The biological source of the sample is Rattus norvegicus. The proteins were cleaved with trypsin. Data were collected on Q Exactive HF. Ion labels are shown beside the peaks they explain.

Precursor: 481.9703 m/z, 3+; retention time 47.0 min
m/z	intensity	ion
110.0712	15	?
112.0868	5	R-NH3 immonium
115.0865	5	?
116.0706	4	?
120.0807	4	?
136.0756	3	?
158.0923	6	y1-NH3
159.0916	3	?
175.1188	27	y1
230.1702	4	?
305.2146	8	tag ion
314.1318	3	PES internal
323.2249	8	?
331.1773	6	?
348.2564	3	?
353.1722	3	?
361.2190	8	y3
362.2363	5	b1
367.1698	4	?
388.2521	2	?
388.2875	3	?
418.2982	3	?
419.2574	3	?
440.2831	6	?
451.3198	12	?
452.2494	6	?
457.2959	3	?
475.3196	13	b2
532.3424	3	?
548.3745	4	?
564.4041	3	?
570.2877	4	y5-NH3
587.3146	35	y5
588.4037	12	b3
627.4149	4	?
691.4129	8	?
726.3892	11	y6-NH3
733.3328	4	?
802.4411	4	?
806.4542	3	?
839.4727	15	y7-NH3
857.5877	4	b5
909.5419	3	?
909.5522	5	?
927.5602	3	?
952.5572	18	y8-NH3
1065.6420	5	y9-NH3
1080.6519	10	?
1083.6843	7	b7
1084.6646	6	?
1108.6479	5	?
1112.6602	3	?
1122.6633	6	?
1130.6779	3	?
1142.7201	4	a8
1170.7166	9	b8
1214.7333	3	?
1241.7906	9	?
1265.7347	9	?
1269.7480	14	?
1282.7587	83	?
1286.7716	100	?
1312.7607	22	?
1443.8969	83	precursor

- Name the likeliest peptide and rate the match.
  (tmtpro)-GILLRPESVR (very high)

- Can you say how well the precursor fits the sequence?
  Computed m/z 481.9704, giving -0.2 ppm error.